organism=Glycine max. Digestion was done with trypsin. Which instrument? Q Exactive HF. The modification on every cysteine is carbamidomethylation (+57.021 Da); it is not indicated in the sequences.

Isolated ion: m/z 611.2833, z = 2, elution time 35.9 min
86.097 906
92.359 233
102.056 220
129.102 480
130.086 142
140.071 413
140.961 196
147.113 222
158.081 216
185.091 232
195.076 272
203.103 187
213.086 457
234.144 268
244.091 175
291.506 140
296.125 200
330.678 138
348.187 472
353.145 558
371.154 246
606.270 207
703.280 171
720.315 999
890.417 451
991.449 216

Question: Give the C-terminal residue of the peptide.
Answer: It is lysine (K).

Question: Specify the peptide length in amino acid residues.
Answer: 11 residues long.

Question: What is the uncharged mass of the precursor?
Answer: Subtract 1.00728 from the m/z and multiply the result by 2: 1220.552 Da.

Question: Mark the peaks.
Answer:
- 147.113: y1 +K
- 234.144: y2 +S
- 348.187: y3 +N
- 606.270: y5 +EE
- 720.315: y6 +N
- 890.417: y8 +GL
- 991.449: y9 +T
- 129.102: y1-H2O
- 130.086: y1-NH3
- 703.280: y6-NH3
- 213.086: b2-H2O
- 371.154: b4-H2O
- 102.056: a1
- 203.103: a2
- 244.091: int NE
- 86.097: L/I immonium

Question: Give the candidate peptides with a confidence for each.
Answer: ETTGLNEENSK
Conf.: 99%
Lower-ranked matches: n/a

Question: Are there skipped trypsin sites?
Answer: Missed cleavages: none.